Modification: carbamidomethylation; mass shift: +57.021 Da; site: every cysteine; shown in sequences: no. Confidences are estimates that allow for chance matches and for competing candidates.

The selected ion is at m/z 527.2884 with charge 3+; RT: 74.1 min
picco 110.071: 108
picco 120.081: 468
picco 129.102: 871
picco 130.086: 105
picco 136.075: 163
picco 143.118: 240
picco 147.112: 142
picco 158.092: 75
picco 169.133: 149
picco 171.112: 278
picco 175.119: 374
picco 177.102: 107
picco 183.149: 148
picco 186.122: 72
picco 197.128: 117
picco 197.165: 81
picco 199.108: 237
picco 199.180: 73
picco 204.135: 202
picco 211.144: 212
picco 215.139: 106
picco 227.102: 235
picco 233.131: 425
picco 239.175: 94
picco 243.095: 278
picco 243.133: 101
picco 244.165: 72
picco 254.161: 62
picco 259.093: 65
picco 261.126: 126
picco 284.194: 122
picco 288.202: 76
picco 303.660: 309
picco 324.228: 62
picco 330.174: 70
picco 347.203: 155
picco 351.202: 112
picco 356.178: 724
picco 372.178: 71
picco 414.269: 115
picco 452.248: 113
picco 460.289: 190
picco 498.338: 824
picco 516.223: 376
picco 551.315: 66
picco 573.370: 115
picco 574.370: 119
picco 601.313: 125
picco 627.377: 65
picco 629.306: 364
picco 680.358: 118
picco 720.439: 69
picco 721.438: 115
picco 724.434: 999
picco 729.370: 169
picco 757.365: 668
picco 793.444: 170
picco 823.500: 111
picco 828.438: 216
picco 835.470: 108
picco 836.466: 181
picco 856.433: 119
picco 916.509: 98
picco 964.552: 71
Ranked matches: no reliable match

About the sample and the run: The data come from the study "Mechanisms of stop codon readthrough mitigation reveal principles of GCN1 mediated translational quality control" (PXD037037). The study covers Caenorhabditis elegans and Homo sapiens. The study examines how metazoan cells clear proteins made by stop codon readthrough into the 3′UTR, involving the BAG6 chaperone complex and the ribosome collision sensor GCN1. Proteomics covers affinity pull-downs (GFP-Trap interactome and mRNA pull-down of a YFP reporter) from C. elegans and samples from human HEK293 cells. The protease here was trypsin. The peptide ions were fragmented by HCD; the mass spectrometer was Q Exactive HF.